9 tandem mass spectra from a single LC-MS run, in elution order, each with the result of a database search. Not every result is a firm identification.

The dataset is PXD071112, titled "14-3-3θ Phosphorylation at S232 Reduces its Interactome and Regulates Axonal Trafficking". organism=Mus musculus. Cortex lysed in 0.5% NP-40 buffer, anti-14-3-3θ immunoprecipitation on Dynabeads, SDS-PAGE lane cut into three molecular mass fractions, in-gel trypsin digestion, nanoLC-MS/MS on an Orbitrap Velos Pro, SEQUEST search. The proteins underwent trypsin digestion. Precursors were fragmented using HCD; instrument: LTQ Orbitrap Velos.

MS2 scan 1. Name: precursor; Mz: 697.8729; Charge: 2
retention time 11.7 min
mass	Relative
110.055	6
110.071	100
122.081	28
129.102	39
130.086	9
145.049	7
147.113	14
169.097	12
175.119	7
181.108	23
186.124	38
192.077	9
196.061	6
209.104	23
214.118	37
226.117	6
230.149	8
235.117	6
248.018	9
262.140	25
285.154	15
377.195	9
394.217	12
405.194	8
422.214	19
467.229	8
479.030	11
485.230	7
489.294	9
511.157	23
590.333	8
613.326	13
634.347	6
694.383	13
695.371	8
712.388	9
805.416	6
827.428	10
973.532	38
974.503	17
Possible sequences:
- NVAHPATNTKVDK	0.99
Ions assigned: 110.071 is immonium H, 129.102 is y(1)-H2O, 130.086 is y(1)-NH3, 147.113 is y(1), 169.097 is internal-PA, 181.108 is internal-AH-CO, 186.124 is a(2), 209.104 is internal-AH, 214.118 is b(2), 230.149 is internal-TK, 235.117 is internal-HP, 262.140 is y(2), 285.154 is b(3), 377.195 is internal-AHPA, 394.217 is y(7)-H2O^2, 422.214 is b(4), 613.326 is internal-PATNTK, 973.532 is y(9)

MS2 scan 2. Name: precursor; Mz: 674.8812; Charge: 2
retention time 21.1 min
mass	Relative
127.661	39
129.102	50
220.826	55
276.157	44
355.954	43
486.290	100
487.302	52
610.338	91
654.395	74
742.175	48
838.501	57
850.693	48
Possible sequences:
- KITN(deam)LKITC(cam)EK	0.30
- KITNLKITC(cam)EK with an M+1 precursor	0.10
Ions assigned for the first candidate: 129.102 is y(1)-H2O, 276.157 is y(2)

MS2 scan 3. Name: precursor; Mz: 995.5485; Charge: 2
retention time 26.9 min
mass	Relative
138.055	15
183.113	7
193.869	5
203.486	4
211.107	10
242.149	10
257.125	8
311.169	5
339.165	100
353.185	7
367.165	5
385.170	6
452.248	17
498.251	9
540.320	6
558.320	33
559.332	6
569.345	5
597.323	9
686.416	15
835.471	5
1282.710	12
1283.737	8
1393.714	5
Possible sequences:
- QVQLQQ(-nh3)PGTELVKPGASVK	0.15
- Q(-nh3)VQLQQPGTELVKPGASVK	0.15
- QVQ(-nh3)LQQPGTELVKPGASVK	0.05
- QVQLQ(-nh3)QPGTELVKPGASVK	0.05
Ions assigned for the first candidate: 211.107 is b(2)-NH3, 242.149 is internal-QL, 339.165 is b(3)-NH3, 353.185 is internal-LQQ(-nh3), 385.170 is internal-PGTE, 452.248 is b(4)-NH3, 540.320 is y(6)-H2O, 558.320 is y(6), 597.323 is internal-PGTELV, 686.416 is y(7)

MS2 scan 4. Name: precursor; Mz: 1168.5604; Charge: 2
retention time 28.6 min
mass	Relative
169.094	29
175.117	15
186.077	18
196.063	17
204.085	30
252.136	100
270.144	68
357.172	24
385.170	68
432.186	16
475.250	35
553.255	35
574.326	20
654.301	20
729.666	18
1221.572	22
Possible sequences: no confident match

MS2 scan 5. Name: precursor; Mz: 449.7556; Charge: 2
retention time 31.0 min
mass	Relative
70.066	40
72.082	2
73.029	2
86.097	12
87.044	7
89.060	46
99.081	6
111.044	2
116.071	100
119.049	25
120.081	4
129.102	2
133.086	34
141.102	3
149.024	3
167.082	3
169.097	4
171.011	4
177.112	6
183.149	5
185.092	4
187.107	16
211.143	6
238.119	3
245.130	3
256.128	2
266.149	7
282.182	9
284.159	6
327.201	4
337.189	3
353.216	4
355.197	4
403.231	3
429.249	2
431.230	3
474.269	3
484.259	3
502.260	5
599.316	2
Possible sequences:
- APSVFPLAP	0.99
Ions assigned: 70.066 is immonium P, 72.082 is immonium V, 86.097 is immonium L/I, 116.071 is y(1), 120.081 is immonium F, 141.102 is a(2), 167.082 is internal-PS-H2O, 169.097 is b(2), 183.149 is internal-PL-CO, 185.092 is internal-PS, 187.107 is y(2), 211.143 is internal-PL, 238.119 is b(3)-H2O, 245.130 is internal-FP, 256.128 is b(3), 266.149 is internal-PSV-H2O, 282.182 is y(3)-H2O, 284.159 is internal-PSV, 327.201 is a(4), 337.189 is b(4)-H2O, 355.197 is b(4), 429.249 is internal-FPLA, 431.230 is internal-PSVF, 474.269 is a(5), 484.259 is b(5)-H2O, 502.260 is b(5), 599.316 is b(6)

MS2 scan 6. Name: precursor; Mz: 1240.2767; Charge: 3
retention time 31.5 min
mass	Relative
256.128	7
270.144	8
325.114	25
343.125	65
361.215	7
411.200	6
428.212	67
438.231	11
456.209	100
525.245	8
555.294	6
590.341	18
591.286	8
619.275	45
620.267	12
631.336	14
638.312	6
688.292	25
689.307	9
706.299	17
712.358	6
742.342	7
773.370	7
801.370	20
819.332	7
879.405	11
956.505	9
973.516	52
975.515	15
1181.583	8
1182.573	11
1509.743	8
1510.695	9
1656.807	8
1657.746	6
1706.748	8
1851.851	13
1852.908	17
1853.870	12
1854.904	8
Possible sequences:
- Q(-nh3)SSGLYSLSSVVSVTSSSQPVTC(cam)NVAHPATNTKVDK	0.35
Ions assigned: 270.144 is internal-PAT, 325.114 is b(4)-H2O, 343.125 is b(4), 361.215 is y(3), 428.212 is a(5), 456.209 is b(5), 590.341 is y(5), 619.275 is b(6), 688.292 is b(7)-H2O, 706.299 is b(7), 801.370 is b(8)-H2O, 956.505 is y(9)-NH3, 973.516 is y(9)

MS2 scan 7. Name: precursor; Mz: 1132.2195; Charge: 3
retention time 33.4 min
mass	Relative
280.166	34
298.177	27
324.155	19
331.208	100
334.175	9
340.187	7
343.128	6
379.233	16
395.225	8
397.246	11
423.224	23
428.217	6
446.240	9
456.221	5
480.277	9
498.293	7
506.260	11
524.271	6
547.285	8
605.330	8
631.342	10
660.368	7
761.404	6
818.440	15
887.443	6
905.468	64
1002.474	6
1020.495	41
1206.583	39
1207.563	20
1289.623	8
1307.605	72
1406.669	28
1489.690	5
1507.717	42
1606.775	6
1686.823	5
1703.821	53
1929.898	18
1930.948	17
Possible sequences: not identified

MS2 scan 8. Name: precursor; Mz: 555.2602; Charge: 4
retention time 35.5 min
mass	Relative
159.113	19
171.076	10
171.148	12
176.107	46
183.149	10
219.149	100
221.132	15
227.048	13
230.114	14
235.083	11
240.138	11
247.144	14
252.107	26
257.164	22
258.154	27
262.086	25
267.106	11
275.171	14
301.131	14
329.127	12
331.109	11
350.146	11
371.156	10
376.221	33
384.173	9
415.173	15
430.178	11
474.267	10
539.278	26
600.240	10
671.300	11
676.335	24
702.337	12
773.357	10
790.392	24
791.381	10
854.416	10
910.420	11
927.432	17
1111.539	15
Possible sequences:
- VFTC(cam)SVM(ox)HEALHNHYTQK	0.90
Ions assigned: 219.149 is a(2), 247.144 is b(2), 275.171 is y(2), 376.221 is y(3), 415.173 is internal-NHY, 539.278 is y(4), 676.335 is y(5), 773.357 is y(6)-NH3, 790.392 is y(6), 910.420 is y(7)-NH3, 927.432 is y(7)

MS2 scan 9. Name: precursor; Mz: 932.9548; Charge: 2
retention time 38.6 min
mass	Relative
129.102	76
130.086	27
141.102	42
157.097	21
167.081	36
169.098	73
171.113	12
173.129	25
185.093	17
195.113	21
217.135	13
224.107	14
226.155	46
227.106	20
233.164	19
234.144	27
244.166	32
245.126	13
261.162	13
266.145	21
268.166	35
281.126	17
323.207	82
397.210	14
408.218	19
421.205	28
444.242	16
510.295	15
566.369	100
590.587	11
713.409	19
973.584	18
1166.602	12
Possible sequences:
- KDSLYKDAMQYASESK with an M+1 precursor	0.60
Ions assigned: 129.102 is y(1)-H2O, 130.086 is y(1)-NH3, 227.106 is b(2)-NH3, 234.144 is y(2), 444.242 is b(4)